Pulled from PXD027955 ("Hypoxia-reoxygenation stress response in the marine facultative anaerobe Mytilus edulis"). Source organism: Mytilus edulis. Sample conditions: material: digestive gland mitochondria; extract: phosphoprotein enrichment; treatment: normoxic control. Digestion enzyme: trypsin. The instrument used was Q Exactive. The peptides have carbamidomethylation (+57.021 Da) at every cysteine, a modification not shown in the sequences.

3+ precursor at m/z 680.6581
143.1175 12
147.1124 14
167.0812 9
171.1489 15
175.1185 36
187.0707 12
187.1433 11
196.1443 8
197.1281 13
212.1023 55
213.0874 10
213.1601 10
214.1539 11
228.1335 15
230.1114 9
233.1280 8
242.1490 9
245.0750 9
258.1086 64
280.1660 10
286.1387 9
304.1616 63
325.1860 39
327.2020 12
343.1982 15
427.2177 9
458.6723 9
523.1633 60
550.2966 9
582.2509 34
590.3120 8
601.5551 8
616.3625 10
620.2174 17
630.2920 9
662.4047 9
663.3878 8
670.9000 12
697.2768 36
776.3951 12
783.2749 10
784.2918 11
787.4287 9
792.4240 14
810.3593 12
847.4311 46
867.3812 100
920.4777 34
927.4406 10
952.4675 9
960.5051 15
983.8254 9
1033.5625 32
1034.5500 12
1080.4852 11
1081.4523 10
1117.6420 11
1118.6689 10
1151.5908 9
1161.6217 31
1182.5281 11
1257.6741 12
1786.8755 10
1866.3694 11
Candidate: M[Oxidation]M[Oxidation]NNPYPSILACAVDIAK [90%]
Modified residues: oxidation on M1 and oxidation on M2
Backbone bonds with an ion: 8 of 17
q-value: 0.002
Protein: Protein HID1,Mitochondrial dicarboxylate carrier,Mitochondrial dicarboxylate transporter (MEDL_43904, A0A8S3TBQ1)
Position in protein: 228-245
Organism: Mytilus edulis
Order not fixed by the main ion series: M1-N4, P7-I9, A13-A17
Identified fragments: b4 = 523.1633, y8 = 847.4311, b5 = 620.2174, y9 = 960.5051, y1 = 147.1124, y12 = 1257.6741, y7 = 776.3951, b6 = 783.2749, y6 = 616.3625
Further peaks fit a co-eluting peptide: ADALPNIYTNVGLDYDER (3+), giving y1 = 175.1185, b2 = 187.0707, b3 = 258.1086, y2 = 304.1616, y4 = 582.2509, y5 = 697.2768, y6 = 810.3593, y7 = 867.3812, y9 = 1080.4852